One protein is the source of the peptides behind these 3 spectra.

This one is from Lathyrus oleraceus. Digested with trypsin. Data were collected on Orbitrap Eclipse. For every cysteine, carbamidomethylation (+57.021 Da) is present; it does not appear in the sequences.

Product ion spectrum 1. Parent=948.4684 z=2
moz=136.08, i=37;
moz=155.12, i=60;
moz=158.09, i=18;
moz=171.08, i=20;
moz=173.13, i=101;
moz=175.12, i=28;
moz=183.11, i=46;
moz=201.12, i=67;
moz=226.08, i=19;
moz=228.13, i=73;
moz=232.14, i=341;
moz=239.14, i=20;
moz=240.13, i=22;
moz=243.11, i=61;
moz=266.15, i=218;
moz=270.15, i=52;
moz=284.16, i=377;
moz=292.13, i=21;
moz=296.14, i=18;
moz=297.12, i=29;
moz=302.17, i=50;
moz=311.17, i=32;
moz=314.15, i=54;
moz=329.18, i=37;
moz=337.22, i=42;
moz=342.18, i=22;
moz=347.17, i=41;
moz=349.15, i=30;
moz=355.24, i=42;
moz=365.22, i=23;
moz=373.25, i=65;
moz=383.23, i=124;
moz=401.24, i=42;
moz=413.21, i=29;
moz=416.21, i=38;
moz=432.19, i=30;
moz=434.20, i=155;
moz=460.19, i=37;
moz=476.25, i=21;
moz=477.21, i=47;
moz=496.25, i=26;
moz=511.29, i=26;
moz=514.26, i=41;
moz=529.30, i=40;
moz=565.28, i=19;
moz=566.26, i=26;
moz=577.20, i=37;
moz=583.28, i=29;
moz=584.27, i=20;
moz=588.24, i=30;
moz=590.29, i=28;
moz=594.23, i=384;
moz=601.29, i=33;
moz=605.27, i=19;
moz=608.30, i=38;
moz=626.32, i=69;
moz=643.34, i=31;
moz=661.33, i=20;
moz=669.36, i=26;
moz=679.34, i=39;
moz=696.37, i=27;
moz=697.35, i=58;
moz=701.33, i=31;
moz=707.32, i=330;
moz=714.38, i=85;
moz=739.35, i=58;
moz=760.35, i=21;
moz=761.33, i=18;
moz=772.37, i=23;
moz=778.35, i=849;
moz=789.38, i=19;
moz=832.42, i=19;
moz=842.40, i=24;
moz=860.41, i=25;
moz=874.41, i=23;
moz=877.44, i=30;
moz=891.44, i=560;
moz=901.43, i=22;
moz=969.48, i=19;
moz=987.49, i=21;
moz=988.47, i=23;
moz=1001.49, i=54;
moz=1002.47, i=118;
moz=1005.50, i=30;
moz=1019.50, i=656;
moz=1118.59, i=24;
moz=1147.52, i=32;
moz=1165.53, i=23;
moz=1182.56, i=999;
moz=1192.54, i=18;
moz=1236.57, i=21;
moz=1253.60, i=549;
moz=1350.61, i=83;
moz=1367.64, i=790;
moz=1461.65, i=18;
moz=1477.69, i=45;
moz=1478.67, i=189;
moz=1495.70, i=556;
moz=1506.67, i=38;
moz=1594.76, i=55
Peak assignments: 1182.56 y10, 778.35 y7, 1367.64 y12, 1019.50 y9, 891.44 y8, 1495.70 y13, 1253.60 y11, 594.23 y5, 284.16 b3-18, 232.14 y2, 707.32 y6, 1478.67 y13-17, 434.20 y4, 383.23 b4-18, 1002.47 y9-17, 173.13 a2, 714.38 b7, 1350.61 y12-17, 228.13 internal VQ, 626.32 b6-17, 201.12 b2, 373.25 a4, 243.11 internal QN, 697.35 b7-17, 739.35 y13-18(2+), 1594.76 y14, 314.15 internal QNA, 1001.49 y9-18, 302.17 b3, 477.21 internal QNAY, 183.11 b2-18, 1477.69 y13-18, 401.24 b4, 347.17 y3, 529.30 b5, 416.21 internal STVQ, 577.20 y5-17, 329.18 internal TVQ, 136.08 Imm-Y, 311.17 internal TVQ-18, 643.34 b6, 349.15 internal NAY, 877.44 b8, 1005.50 b9, 413.21 internal VQNA, 175.12 y1, 696.37 b7-18, 511.29 b5-18, 860.41 b8-17, 1118.59 b10, 1165.53 y10-17, 874.41 y8-17, 988.47 b9-17, 342.18 internal VQN, 1236.57 y11-17, 476.25 internal AYQI, 987.49 b9-18, 292.13 internal YQ, 789.38 y14-17(2+), 761.33 y7-17, 158.09 y1-17
Sequence: LSTVQNAYQIALCSDGR
Assignment confidence: 99%

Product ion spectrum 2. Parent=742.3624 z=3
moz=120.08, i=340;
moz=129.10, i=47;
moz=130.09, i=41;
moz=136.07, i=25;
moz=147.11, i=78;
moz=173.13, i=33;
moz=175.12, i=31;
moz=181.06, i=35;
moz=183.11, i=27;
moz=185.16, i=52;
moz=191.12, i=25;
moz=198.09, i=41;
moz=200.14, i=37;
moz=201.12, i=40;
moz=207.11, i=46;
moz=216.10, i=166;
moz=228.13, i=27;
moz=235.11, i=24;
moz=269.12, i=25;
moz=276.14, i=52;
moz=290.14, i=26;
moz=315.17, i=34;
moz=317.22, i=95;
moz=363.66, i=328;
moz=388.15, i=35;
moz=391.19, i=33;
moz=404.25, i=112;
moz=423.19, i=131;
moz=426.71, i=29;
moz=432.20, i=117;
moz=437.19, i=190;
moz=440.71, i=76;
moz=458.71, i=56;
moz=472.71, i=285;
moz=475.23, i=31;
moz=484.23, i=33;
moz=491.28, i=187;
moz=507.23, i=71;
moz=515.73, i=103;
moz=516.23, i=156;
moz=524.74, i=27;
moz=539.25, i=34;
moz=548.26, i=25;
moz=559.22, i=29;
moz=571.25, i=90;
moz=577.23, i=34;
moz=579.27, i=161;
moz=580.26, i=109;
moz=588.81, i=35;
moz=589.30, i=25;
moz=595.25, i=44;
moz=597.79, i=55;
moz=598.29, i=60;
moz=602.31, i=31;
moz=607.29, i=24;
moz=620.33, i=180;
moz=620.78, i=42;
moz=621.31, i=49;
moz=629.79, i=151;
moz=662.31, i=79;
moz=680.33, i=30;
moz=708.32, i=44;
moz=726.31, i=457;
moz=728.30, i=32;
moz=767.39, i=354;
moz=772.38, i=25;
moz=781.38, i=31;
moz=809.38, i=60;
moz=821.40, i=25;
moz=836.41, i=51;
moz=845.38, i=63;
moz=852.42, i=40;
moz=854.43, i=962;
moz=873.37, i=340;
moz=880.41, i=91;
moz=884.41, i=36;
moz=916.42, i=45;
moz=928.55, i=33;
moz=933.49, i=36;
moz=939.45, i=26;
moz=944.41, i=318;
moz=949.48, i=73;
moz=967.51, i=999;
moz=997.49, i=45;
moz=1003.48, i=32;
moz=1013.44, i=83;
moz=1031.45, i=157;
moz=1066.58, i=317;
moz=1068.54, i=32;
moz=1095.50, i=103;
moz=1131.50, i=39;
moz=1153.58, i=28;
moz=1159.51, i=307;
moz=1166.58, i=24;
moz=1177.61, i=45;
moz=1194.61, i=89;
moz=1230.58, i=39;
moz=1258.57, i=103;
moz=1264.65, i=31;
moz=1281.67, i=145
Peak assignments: 967.51 y9, 854.43 y8, 726.31 b5, 767.39 y7, 120.08 Imm-F, 873.37 b6, 363.66 b5(2+), 944.41 b7, 1066.58 y10, 1159.51 b9, 472.71 b7(2+), 437.19 b6(2+), 491.28 y5, 620.33 y6, 216.10 internal SQ, 579.27 b4, 516.23 b8(2+), 629.79 b10(2+), 1281.67 y12, 432.20 b3, 404.25 y4, 1095.50 b9-64, 1258.57 b10, 317.22 y3, 880.41 b7-64, 571.25 b9-18(2+), 1013.44 b8-18, 662.31 b5-64, 147.11 y1, 507.23 b8-18(2+), 845.38 a6, 809.38 b6-64, 836.41 y8-18, 129.10 y1-18, 207.11 internal SF-28, 916.42 a7, 1177.61 y11-17, 620.78 b10-18(2+), 130.09 y1-17, 198.09 internal SQ-18, 201.12 internal LS, 1230.58 a10, 1131.50 a9, 200.14 internal QV-28, 588.81 y11-18(2+), 315.17 internal SQV, 173.13 internal LS-28, 602.31 y6-18, 183.11 internal LS-18, 228.13 internal QV, 290.14 b4(2+), 589.30 y11-17(2+), 235.11 internal SF
Sequence: RQM(+15.99)FM(+15.99)FASQVLSFESSGIK
Assignment confidence: 99%

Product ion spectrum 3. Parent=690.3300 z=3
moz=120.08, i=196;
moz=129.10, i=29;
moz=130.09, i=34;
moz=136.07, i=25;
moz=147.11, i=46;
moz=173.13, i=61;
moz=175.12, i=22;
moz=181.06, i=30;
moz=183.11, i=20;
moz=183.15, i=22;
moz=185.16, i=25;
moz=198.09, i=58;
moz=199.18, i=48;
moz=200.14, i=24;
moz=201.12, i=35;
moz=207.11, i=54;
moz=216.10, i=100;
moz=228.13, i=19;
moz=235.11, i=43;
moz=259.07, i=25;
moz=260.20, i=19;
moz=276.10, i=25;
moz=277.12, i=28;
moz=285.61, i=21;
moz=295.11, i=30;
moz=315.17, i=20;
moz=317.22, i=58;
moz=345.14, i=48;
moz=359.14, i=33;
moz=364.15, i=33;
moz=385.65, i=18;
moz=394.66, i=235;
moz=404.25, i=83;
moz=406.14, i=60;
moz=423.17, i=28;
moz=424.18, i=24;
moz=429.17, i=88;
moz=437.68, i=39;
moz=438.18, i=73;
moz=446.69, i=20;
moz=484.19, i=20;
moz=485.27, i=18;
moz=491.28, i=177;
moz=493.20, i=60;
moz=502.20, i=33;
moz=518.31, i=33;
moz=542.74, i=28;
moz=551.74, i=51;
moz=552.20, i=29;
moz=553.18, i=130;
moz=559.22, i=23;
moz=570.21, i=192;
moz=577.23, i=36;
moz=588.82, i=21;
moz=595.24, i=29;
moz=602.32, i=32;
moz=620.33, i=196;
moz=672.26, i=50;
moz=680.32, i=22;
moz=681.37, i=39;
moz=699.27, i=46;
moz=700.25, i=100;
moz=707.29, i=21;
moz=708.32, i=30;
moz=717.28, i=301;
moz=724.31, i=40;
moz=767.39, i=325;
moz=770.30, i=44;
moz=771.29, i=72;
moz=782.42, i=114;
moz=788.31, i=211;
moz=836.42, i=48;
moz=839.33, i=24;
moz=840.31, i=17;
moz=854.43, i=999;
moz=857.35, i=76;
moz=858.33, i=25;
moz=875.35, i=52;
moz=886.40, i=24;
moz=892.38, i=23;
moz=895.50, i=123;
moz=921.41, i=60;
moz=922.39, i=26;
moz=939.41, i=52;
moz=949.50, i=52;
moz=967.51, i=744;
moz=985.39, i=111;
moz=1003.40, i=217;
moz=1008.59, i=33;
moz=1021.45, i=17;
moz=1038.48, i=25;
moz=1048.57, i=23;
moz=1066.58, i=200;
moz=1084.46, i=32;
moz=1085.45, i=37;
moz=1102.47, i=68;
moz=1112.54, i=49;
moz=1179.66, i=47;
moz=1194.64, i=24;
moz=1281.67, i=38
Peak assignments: 854.43 y8, 967.51 y9, 767.39 y7, 717.28 b5, 1003.40 b8, 788.31 b6, 1066.58 y10, 620.33 y6, 120.08 Imm-F, 570.21 b4, 491.28 y5, 553.18 b4-17, 985.39 b8-18, 216.10 internal SQ, 700.25 b5-17, 404.25 y4, 771.29 b6-17, 1102.47 b9, 173.13 internal LS-28, 406.14 b3-17, 317.22 y3, 198.09 internal SQ-18, 207.11 internal SF-28, 875.35 b7, 949.50 y9-18, 939.41 b8-64, 836.42 y8-18, 147.11 y1, 699.27 b5-18, 770.30 b6-18, 235.11 internal SF, 724.31 b6-64, 1281.67 y12, 1085.45 b9-17, 201.12 internal LS, 130.09 y1-17, 364.15 internal SFE, 1084.46 b9-18, 602.32 y6-18, 295.11 internal M(+15.99)F, 129.10 y1-18, 552.20 b4-18, 423.17 b3, 277.12 internal FE, 276.10 b2, 1038.48 b9-64, 259.07 b2-17, 200.14 internal QV-28, 1194.64 y11, 1048.57 y10-18, 588.82 y11-18(2+), 315.17 internal SQV, 183.11 internal LS-18, 228.13 internal QV, 260.20 y2
Sequence: QM(+15.99)FM(+15.99)FASQVLSFESSGIK
Assignment confidence: 99%

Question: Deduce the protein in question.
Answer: ABC transporter B member 28 (KIW84_013051, A0A9D5GX69, Pisum sativum).

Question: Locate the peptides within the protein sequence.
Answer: RQMFMFASQVLSFESSGIK (310-328), QMFMFASQVLSFESSGIK (311-328), LSTVQNAYQIALCSDGR (671-687).

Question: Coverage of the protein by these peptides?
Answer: 36 of its 716 residues (5%).